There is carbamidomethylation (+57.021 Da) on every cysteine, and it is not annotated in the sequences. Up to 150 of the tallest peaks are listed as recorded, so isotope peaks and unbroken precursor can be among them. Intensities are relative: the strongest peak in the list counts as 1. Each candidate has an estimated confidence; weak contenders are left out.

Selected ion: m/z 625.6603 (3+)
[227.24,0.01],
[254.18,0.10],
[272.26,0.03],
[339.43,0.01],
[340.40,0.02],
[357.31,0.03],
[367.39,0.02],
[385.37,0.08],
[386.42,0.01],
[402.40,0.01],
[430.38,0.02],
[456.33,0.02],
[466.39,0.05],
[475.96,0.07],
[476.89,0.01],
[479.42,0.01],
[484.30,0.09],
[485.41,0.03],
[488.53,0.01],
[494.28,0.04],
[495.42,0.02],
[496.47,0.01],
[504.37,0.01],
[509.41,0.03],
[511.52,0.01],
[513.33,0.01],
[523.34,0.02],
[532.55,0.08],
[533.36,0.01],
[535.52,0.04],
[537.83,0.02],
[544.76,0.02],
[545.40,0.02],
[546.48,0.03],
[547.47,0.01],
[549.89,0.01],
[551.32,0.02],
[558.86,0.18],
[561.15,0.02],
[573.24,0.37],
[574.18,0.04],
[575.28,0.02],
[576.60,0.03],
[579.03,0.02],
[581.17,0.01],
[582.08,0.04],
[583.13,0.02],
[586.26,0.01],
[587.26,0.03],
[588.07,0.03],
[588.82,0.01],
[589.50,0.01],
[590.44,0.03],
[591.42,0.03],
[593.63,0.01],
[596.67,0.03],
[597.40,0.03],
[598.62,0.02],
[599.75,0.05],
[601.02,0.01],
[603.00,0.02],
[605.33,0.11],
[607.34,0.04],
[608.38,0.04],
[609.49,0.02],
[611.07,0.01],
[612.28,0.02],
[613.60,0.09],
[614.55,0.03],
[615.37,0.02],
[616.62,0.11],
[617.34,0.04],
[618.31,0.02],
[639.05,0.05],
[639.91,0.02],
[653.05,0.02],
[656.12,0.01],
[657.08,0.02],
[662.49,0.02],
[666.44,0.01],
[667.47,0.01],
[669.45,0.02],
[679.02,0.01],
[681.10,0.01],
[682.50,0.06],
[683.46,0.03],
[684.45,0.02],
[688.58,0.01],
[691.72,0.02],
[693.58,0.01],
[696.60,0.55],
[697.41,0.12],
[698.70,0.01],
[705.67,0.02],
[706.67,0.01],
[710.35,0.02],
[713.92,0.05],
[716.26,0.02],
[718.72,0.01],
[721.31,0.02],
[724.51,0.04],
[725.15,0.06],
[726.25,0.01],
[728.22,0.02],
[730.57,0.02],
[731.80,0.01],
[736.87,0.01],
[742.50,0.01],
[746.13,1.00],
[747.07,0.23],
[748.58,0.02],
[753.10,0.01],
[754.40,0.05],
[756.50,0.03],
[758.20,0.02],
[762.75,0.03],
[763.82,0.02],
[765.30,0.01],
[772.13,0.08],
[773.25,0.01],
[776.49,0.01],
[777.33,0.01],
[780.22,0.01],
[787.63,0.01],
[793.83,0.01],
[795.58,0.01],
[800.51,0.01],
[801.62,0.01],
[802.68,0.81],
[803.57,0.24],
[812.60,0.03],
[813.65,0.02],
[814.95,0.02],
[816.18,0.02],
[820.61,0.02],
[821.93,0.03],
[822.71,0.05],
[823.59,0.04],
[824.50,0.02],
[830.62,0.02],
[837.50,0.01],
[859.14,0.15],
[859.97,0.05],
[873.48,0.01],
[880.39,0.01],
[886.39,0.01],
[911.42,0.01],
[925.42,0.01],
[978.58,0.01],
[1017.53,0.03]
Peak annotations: 494.28: y4; 475.96: y8^2; 532.55: y9^2; 582.08: y10^2; 639.05: y11^2; 696.60: y12^2; 746.13: y13^2; 802.68: y14^2; 859.14: y15^2; 573.24: y15^3; 272.26: b3; 385.37: b4; 484.30: b5; 812.60: b8; 605.33: b11^2; 591.42: y5-H2O; 254.18: b3-H2O; 367.39: b4-H2O; 386.42: b4 iso1; 485.41: b5 iso1; 813.65: b8 iso1
Potential peptides:
1. GTILVDNVLFHGDPYSK, confident
Mods: none
Molecular formula: C86H131N21O26
Monoisotopic mass: 1873.9574 Da
Mass error: +0.9 ppm
Share of listed intensity explained: 51%
Observed mass: 1873.959 Da

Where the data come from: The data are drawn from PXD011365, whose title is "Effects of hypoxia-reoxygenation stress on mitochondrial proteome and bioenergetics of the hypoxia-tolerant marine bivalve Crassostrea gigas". The biological source of the sample is Magallana gigas. The sample: material: gill mitochondria; extract: phosphoprotein-enriched mitochondrial proteins. Digest: trypsin. MS2 resolution: low (0.5 m/z tolerance).